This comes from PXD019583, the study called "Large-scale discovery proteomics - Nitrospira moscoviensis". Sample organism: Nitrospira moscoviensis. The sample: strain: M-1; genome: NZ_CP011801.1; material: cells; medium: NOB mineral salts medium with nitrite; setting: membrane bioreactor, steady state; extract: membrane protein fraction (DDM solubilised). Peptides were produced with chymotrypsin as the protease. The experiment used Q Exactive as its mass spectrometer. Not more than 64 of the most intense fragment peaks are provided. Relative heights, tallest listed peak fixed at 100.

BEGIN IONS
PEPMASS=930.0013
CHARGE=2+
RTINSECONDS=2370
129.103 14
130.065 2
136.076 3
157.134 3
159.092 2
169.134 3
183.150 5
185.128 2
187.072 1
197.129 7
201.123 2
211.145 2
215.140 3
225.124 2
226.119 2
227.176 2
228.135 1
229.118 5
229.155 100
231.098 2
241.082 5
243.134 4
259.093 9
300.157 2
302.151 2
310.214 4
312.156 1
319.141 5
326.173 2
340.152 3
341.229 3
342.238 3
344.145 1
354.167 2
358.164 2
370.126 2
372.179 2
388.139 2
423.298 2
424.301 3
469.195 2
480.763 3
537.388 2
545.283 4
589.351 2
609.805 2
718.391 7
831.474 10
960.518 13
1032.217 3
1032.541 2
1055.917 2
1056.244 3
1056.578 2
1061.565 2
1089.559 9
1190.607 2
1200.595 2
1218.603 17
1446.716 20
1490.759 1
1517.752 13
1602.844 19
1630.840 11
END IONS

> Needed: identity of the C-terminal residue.
Leucine or isoleucine (L/I)

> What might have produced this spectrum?
ALRFTELEEEIDALPL [fairly confident]

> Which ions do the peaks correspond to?
y2 (229.155); y3 (342.238); b2 (185.128); b3 (341.229); b5 (589.351); b6 (718.391); b7 (831.474); b8 (960.518); b8^2 (480.763); b9 (1089.559); b9^2 (545.283); b10 (1218.603); b10^2 (609.805); b12 (1446.716); b13 (1517.752); b14 (1630.840); y2-18 (211.145); b10-18 (1200.595); a2 (157.134); a9 (1061.565); a10 (1190.607); a14 (1602.844); int. DA (187.072); int. ID-28 (201.123); int. EL-28 (215.140); int. EL-18 (225.124); int. ID (229.118); int. TE (231.098); int. EE-18 (241.082); int. EL (243.134); int. EE (259.093); int. IDA (300.157); int. EID-18 (340.152); int. ELE-18 (354.167); int. EID (358.164); int. EEE-18 (370.126); int. ELE (372.179); int. EEE (388.139)